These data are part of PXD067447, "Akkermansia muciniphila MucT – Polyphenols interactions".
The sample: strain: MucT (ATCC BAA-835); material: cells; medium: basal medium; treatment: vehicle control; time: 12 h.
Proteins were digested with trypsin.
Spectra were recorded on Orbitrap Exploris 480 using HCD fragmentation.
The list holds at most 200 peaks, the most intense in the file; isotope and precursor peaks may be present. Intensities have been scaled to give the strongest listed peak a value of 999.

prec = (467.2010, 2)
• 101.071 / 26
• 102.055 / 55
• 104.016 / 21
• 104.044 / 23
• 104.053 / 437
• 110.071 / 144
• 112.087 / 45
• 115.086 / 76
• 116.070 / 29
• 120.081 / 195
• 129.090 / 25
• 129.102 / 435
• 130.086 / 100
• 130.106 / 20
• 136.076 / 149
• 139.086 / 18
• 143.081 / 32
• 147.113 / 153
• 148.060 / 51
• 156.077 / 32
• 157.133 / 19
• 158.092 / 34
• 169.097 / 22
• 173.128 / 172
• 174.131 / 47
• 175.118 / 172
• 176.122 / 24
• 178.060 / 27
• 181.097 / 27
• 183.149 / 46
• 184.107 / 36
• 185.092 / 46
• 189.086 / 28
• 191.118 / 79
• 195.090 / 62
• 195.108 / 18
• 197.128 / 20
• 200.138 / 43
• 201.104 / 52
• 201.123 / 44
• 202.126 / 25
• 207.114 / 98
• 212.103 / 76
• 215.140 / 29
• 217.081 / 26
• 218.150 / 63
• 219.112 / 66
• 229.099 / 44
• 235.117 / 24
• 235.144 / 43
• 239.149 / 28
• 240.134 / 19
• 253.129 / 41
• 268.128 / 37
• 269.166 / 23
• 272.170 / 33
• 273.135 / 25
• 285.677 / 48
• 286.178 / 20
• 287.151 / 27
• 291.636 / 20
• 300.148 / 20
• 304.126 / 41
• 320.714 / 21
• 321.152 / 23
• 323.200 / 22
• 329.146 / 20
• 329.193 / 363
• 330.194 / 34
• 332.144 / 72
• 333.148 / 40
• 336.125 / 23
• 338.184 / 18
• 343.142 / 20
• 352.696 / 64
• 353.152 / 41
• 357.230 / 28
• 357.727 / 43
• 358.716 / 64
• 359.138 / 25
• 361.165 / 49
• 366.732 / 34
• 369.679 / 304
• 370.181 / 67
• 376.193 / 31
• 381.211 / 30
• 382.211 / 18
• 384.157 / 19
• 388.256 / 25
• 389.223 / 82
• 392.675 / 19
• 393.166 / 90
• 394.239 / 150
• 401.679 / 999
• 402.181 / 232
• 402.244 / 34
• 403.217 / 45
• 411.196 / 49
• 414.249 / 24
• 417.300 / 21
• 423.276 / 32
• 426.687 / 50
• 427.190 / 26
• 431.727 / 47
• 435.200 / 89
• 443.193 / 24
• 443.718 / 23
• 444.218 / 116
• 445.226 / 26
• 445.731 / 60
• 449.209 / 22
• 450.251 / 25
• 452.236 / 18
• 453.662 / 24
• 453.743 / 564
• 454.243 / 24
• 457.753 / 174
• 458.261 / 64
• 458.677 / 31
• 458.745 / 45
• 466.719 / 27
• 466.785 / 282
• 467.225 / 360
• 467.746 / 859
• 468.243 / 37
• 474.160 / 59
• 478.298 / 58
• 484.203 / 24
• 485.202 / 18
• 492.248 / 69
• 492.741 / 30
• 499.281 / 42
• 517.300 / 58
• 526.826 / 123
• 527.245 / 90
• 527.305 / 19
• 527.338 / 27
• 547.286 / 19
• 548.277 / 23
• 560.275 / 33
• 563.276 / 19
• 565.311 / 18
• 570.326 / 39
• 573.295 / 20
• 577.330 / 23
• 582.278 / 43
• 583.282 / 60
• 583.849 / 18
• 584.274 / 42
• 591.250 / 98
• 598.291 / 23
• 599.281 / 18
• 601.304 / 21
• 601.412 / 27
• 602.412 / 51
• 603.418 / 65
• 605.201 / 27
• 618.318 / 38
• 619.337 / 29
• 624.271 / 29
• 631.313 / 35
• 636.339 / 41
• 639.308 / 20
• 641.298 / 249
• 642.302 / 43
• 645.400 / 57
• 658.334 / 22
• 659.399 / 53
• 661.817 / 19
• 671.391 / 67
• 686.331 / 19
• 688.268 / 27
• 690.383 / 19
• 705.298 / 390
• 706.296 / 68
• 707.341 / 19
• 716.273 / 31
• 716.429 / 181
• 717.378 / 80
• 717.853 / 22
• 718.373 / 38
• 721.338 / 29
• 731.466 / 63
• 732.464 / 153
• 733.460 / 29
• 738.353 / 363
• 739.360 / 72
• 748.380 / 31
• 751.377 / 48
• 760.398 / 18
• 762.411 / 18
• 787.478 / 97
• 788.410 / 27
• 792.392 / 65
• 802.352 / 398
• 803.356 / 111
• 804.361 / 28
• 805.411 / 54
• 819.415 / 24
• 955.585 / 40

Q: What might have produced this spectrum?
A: MPNM[+15.9949]DGPR
Assignment confidence: 0.99

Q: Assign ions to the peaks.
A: 175.118 y1 +R, 272.170 y2 +P, 329.193 y3 +G, 444.218 y4 +D, 591.250 y5 +M[+15.9949], 705.298 y6 +N, 353.152 y6 2+, 802.352 y7 +P, 401.679 y7 2+, 229.099 b2 +MP, 343.142 b3 +N, 605.201 b5 +M[+15.9949]D, 158.092 y1-NH3, 641.298 y6-CH4SO, 688.268 y6-NH3, 321.152 y6-CH4SO 2+, 738.353 y7-CH4SO, 369.679 y7-CH4SO 2+, 392.675 y7-H2O 2+, 393.166 y7-NH3 2+, 201.104 a2, 435.200 precursor-CH4SO 2+, 458.677 precursor-NH3 2+, 359.138 internal PNM[+15.9949], 474.160 internal PNM[+15.9949]D, 104.053 imm. M, 112.087 imm. R-NH3, 176.122 y1 isotope, 330.194 y3 isotope, 370.181 y7-CH4SO 2+ isotope, 402.181 y7 2+ isotope, 642.302 y6-CH4SO isotope, 706.296 y6 isotope, 739.360 y7-CH4SO isotope, 803.356 y7 isotope, 804.361 y7 2nd isotope

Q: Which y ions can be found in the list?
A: y1, y2, y3, y4, y5, y6 and y7.

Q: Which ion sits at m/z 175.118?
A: At m/z 175.118 the ion is y1, which denotes the last residue (R), charge 1+.

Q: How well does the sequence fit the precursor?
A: Error +3.2 ppm vs. calculated m/z 467.1995.

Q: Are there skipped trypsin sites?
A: None present.